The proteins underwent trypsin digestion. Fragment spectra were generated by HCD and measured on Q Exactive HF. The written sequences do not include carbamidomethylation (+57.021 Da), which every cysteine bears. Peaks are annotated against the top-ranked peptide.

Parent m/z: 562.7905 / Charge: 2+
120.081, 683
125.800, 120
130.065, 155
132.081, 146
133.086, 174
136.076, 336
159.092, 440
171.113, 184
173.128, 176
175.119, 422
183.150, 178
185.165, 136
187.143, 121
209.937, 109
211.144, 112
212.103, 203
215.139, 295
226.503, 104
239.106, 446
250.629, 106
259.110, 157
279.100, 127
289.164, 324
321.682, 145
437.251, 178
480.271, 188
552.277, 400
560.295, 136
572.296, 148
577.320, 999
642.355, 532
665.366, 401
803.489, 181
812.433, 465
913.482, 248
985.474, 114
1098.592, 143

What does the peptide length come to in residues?
Length: 9 residues.

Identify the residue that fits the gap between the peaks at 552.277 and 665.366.
The observed gap, 113.089, agrees with the residue mass of leucine or isoleucine (L/I), 113.084.

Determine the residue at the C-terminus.
Arginine, i.e. R.

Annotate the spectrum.
120.081,immonium F
812.433,y6
175.119,y1
665.366,y5
552.277,y4
136.076,immonium Y
913.482,y7
212.103,b2
437.251,y3

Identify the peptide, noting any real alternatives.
{"NPTFLDYVR": "99%"}

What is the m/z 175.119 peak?
m/z 175.119 is labelled y1, which refers to the last residue (R), charge 1+.